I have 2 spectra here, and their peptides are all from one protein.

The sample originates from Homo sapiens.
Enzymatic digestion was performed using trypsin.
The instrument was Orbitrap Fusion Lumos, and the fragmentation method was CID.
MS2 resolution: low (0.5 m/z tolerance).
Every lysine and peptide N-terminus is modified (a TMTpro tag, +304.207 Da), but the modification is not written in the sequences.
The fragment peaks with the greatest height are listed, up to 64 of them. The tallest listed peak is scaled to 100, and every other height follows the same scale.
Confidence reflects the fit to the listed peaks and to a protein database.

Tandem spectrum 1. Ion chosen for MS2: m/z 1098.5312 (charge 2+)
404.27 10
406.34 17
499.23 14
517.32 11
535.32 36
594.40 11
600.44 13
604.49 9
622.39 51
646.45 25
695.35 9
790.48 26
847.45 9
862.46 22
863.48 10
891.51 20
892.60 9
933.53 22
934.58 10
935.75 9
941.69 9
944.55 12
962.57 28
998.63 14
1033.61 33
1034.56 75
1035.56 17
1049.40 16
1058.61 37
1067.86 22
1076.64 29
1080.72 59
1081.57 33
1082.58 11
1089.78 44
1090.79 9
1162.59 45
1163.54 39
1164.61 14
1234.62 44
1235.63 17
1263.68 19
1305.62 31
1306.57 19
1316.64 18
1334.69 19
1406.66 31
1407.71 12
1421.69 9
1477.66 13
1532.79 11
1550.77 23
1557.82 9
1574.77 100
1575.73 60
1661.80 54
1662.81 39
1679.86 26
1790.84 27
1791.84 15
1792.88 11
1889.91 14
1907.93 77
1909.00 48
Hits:
1) TESPATAAETASEELDNR (99%)
Assigned peaks:
* 1574.77 = y15
* 1907.93 = b16
* 1034.56 = y9
* 1575.73 = y15 iso1
* 1661.80 = y16
* 622.39 = b3
* 1909.00 = b16 iso1
* 1162.59 = b9
* 1089.78 = precursor-H2O++
* 1234.62 = y11
* 1163.54 = y10
* 1662.81 = y16 iso1
* 535.32 = b2
* 1033.61 = b8
* 1305.62 = y12
* 1406.66 = y13
* 962.57 = b7
* 1790.84 = y17
* 1679.86 = b14
* 790.48 = b5
* 646.45 = y5
* 1550.77 = b13
* 862.46 = y7
* 933.53 = y8
* 891.51 = b6
* 1263.68 = b10
* 1334.69 = b11
* 1306.57 = y12 iso1
* 1316.64 = b11-H2O
* 1035.56 = y9 iso1
* 406.34 = b1
* 1235.63 = y11 iso1
* 1791.84 = y17 iso1
* 1164.61 = y10 iso1
* 1889.91 = b16-H2O
* 499.23 = y4-H2O
* 1477.66 = y14
* 944.55 = b7-H2O
* 1407.71 = y13 iso1
* 1532.79 = b13-H2O
* 594.40 = a3
* 517.32 = y4 or b2-H2O
* 404.27 = y3
* 1557.82 = y15-NH3
* 892.60 = b6 iso1
* 1421.69 = b12
* 604.49 = b3-H2O

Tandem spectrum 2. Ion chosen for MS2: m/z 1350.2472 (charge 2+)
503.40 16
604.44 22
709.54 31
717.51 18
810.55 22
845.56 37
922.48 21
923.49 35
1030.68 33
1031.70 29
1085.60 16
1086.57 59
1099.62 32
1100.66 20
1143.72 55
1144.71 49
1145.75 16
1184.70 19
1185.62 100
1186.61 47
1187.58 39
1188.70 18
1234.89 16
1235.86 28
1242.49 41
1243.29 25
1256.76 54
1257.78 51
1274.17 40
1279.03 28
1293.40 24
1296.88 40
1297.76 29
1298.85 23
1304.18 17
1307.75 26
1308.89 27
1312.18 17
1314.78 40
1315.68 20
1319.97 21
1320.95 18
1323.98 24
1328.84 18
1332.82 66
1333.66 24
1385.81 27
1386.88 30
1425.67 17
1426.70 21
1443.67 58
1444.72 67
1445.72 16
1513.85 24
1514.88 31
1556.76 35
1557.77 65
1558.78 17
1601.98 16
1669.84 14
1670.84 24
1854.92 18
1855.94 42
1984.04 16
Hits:
1) VVTLQGQIIEQSGTMTGGGSK (99%)
Assigned peaks:
* 1443.67 = y12
* 1143.72 = b8
* 1256.76 = b9
* 1257.78 = b9 iso1
* 1144.71 = b8 iso1
* 1186.61 = y10
* 1314.78 = y11
* 1187.58 = y10 iso1
* 845.56 = b5
* 1556.76 = y13
* 923.49 = y7-H2O
* 1030.68 = b7
* 1099.62 = y9
* 709.54 = y5
* 1385.81 = b10
* 1513.85 = b11
* 604.44 = b3
* 810.55 = y6
* 1426.70 = y12-NH3
* 1315.68 = y11 iso1
* 1100.66 = y9 iso1
* 1854.92 = y16
* 717.51 = b4
* 1425.67 = y12-H2O
* 503.40 = b2
* 1669.84 = y14

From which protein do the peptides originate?
Structural maintenance of chromosomes protein 4 (SMC4, Q9NTJ3).

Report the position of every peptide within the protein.
TESPATAAETASEELDNR (39-56), VVTLQGQIIEQSGTMTGGGSK (737-757).

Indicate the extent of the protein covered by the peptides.
39/1288 residues (3%).